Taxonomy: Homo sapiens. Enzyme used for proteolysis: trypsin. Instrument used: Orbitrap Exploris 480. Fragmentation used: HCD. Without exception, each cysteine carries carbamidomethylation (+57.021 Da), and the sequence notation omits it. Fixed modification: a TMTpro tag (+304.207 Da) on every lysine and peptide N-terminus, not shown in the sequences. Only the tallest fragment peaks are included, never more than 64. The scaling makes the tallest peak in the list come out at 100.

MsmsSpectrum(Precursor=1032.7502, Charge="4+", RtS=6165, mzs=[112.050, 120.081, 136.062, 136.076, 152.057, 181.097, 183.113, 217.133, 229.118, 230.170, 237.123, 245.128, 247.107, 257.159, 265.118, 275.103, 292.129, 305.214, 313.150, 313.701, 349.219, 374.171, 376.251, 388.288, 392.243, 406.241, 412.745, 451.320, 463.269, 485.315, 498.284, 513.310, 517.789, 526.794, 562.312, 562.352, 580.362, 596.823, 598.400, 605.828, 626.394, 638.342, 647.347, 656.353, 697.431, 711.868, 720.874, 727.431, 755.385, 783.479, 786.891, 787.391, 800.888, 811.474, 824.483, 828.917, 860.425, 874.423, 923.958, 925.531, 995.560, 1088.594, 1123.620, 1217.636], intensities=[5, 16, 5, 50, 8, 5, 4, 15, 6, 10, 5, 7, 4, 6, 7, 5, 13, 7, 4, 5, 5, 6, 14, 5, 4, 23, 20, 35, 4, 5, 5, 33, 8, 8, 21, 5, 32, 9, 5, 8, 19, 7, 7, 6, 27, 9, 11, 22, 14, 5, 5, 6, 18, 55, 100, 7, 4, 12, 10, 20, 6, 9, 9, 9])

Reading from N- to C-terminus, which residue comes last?
K = lysine.

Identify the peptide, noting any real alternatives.
AHIANPSGASTECFVTDNADGTYQVEYTPFEK, confident

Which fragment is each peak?
451.320: y1 +K
580.362: y2 +E
727.431: y3 +F
824.483: y4 +P
412.745: y4++
925.531: y5 +T
463.269: y5++
1088.594: y6 +Y
1217.636: y7 +E
376.251: b1 +A
513.310: b2 +H
257.159: b2++
626.394: b3 +I
313.701: b3++
697.431: b4 +A
349.219: b4++
811.474: b5 +N
406.241: b5++
995.560: b7 +PS
498.284: b7++
526.794: b8++ +G
1123.620: b9 +A
562.312: b9++
605.828: b10++ +S
656.353: b11++ +T
720.874: b12++ +E
800.888: b13++ +C
874.423: b14++ +F
923.958: b15++ +V
562.352: y2-H2O
517.789: b8-H2O++
596.823: b10-H2O++
647.347: b11-H2O++
711.868: b12-H2O++
485.315: a2
598.400: a3
783.479: a5
217.133: internal PF-CO
229.118: internal VE
237.123: internal TY-CO
245.128: internal PF
247.107: internal TY-H2O
265.118: internal TY
292.129: internal YQ
313.150: internal PSGA
374.171: internal PFE
120.081: imm. F
136.076: imm. Y
305.214: intact tag

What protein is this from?
Filamin-B (FLNB, O75369), residues 1268 to 1299.

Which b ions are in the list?
b1, b2, b3, b4, b5, b7, b8, b9, b10, b11, b12, b13, b14 and b15.